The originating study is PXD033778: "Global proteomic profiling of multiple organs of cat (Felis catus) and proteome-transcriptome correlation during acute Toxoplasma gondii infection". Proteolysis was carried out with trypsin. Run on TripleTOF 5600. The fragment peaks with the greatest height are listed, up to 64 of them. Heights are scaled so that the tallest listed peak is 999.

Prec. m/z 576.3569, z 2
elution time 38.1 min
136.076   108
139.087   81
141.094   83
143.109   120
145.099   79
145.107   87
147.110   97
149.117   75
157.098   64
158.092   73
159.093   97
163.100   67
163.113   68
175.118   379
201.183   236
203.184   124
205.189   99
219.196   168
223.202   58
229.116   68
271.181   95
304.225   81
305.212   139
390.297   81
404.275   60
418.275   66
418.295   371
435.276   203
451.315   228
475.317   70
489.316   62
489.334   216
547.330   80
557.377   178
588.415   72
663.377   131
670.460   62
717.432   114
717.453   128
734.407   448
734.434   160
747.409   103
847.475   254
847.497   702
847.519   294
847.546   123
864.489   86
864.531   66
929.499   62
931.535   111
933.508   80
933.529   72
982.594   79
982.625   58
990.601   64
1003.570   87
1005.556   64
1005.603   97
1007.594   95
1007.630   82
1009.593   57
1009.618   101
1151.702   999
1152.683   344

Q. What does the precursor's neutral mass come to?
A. The value is 1150.699 Da, the product of (m/z − 1.00728) and 2.

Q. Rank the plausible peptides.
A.
- [iTRAQ8plex]-IAVEFLR | 90%

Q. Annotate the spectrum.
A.
- y1, 175.12
- y3, 435.28
- y5, 663.38
- y6, 734.41
- b1, 418.30
- b2, 489.33
- b4, 717.45
- y1-NH3, 158.09
- y2-NH3, 271.18
- a1, 390.30
- prec, 1151.70
- tag ion, 305.21

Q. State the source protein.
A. COMM domain containing 2 (COMMD2, A0ABI7Y8C0), residues 62 to 68.

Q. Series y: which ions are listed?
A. y1, y3, y5 and y6.